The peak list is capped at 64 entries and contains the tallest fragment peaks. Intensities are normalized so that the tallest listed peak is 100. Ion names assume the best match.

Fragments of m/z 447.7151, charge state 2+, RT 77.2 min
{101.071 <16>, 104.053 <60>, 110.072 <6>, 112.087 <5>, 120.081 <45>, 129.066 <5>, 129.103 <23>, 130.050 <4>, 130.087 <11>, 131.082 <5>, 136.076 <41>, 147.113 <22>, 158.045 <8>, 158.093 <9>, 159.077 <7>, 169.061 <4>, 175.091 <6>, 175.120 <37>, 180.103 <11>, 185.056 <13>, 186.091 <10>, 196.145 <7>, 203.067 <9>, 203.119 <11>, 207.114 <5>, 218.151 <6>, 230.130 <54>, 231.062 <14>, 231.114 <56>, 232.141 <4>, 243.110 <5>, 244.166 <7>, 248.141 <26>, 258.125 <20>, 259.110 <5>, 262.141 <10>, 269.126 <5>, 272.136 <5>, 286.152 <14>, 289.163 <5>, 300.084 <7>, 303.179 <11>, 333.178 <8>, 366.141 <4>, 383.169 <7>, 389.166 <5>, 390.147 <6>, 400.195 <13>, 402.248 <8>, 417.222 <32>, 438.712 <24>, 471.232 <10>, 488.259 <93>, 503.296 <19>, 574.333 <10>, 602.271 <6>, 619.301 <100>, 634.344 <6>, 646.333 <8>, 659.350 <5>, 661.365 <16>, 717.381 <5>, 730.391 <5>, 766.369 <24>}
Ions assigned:
| m/z | ion |
|---|---|
| 175.12 | y_1 |
| 303.18 | y_2 |
| 417.22 | y_3 |
| 488.26 | y_4 |
| 619.30 | y_5 |
| 766.37 | y_6 |
| 158.09 | y_1-NH3 |
| 286.15 | y_2-NH3 |
| 400.20 | y_3-NH3 |
| 471.23 | y_4-NH3 |
| 602.27 | y_5-NH3 |
| 258.13 | b_2-H2O |
| 259.11 | b_2-NH3 |
| 389.17 | b_3-H2O |
| 390.15 | b_3-NH3 |
| 101.07 | a_1 |
| 248.14 | a_2 |
| 438.71 | prec-H2O(2+) |
| 243.11 | int. NQ |
| 104.05 | M immonium |
| 112.09 | R-NH3 immonium |
| 120.08 | F immonium |
Peptide matches:
1) QFMANQR (high, 99%)
Formula: C37H59N13O11S
Theoretical neutral mass: 893.4178 Da
Error: -2.4 ppm
Share of listed intensity explained: 54%
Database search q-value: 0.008
Precursor neutral mass: 893.416 Da
Order not fixed by the main ion series: none

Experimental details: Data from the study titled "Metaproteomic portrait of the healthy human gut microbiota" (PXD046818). The sample: organism: human gut metagenome; material: feces; clinical group: healthy. The proteins were cleaved with trypsin. Instrument: orbitrap, HCD.